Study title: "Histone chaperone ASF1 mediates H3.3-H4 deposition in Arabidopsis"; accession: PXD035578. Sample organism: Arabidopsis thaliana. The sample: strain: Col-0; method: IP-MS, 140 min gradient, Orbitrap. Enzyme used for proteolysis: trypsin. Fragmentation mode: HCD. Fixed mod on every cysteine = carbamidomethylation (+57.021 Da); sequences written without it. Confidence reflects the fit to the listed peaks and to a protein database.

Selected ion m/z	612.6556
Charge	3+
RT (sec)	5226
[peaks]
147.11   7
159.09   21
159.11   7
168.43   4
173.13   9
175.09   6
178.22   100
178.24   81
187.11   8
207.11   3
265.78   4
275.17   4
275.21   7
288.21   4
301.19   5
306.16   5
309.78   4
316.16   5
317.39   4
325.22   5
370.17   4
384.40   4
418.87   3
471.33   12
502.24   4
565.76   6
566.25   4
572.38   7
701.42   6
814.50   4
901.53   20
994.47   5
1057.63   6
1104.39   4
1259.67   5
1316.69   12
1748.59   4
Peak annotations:
y1+ +K: 147.11
y2+ +K: 275.21
y4+ +PV: 471.33
y5+ +T: 572.38
y6+ +E: 701.42
y7+ +L: 814.50
y8+ +S: 901.53
y10+ +GV: 1057.63
y12+ +SD: 1259.67
y13+ +G: 1316.69
b2+ +VS: 187.11
b3-H2O+: 316.16
b4-H2O+: 502.24
a2+: 159.11
int PVK: 325.22
imm W: 159.09
Match: VSFWGSDGVSLETPVKK - 0.99
Modifications: none; Chemical formula: C84H130N20O26; Precursor error: -0.8 ppm; Matched intensity: 34%; Bonds covered: 11 of 16; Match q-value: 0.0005; Measured neutral mass: 1834.945 Da; Cleavage: one end was not made by the enzyme